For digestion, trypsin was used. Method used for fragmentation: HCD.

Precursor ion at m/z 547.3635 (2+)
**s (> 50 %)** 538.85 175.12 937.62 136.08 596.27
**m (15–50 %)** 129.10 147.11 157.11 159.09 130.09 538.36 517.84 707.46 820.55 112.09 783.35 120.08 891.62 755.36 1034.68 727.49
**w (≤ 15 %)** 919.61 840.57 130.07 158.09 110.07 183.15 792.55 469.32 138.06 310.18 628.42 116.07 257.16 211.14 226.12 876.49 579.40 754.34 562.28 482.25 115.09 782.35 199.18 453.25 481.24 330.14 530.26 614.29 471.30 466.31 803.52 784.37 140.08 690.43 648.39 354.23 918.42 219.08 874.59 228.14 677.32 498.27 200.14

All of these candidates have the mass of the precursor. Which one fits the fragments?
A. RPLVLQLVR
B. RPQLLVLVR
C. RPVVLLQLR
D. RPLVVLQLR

A (RPLVLQLVR). Looking at matched b and y ions, we get 12 for A, 8 for B, 5 for C and 8 for D.

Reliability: 0.99
Assignments: immonium R-NH3 at 112.09 | y1-H2O+ at 157.11 | y1-NH3+ at 158.09 | y1+ at 175.12 | int PL-CO at 183.15 | int PL at 211.14 | y2-NH3+ at 257.16 | b6++ at 354.23 | b4+ at 466.31 | y8++ at 469.32 | p-H2O++ at 538.36 | p-NH3++ at 538.85 | b5+ at 579.40 | y5+ at 628.42 | b6-NH3+ at 690.43 | b6+ at 707.46 | y6+ at 727.49 | a7+ at 792.55 | b7-NH3+ at 803.52 | b7+ at 820.55 | y7+ at 840.57 | a8+ at 891.62 | b8+ at 919.61 | y8+ at 937.62